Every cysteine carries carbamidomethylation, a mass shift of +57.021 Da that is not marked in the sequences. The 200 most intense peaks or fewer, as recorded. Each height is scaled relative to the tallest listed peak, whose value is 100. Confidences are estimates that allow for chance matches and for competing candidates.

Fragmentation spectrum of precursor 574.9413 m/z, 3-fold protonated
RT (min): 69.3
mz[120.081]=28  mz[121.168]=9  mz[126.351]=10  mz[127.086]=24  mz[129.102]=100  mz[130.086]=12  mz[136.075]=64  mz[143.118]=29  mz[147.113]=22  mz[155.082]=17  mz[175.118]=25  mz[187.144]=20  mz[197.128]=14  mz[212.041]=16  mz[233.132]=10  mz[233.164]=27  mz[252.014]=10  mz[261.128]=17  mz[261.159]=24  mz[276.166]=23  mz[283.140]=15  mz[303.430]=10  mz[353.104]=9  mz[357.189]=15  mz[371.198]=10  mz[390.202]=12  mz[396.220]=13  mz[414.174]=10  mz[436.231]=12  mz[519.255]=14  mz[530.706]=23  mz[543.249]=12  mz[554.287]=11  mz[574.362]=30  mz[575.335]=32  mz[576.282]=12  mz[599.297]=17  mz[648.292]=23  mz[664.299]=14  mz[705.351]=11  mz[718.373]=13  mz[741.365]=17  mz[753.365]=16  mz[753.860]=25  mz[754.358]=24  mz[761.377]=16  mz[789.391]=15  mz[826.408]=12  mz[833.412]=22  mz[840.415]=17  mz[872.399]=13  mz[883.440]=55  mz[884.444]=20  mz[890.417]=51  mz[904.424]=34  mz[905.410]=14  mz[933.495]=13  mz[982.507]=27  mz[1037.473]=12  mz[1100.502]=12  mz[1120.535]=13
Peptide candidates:
- GPQIM[+15.9949]LYDASM[+15.9949]ISHK (prob. 90%)
Modifications: oxidation on M5 and oxidation on M11
Precursor error: -5.6 ppm
Explained intensity: 31%
Backbone bonds with an ion: 9 of 14
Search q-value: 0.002
Protein match: YsdC (BATR1942_12190, A0ABN3ZCD1)
Location: 259-273
Precursor neutral mass: 1721.802 Da
Order not shown by the fragments: L6-Y7, A9-I12, S13-H14
Identified fragments: a2 at 127.09 | y1-H2O at 129.10 | y1-NH3 at 130.09 | imm(Y) at 136.08 | y1 at 147.11 | b2 at 155.08 | b3 at 283.14 | y3 at 371.20 | b4 at 396.22 | b5 at 543.25 | y11^2 at 664.30 | y7 at 789.39 | y14^2 at 833.41 | y8-CH4SO at 840.42 | y8 at 904.42
Another precursor seems to contribute: AKQEFHVGNLYFNR, 3+, precursor 574.96. Ions: y1 at 175.12 | y3 at 436.23 | y4 at 599.30 | b6 at 741.37 | y7 at 883.44 | y8 at 982.51

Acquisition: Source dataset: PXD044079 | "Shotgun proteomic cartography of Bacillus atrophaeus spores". The sample under study is from Bacillus atrophaeus ATCC 9372. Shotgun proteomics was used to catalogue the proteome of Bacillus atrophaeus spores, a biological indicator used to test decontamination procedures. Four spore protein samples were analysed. Sample conditions: strain: ATCC 9372; material: spores; extract: SDS-PAGE single band, trypsin digest. Proteolytic enzyme: trypsin. For these measurements the instrument was Q Exactive HF.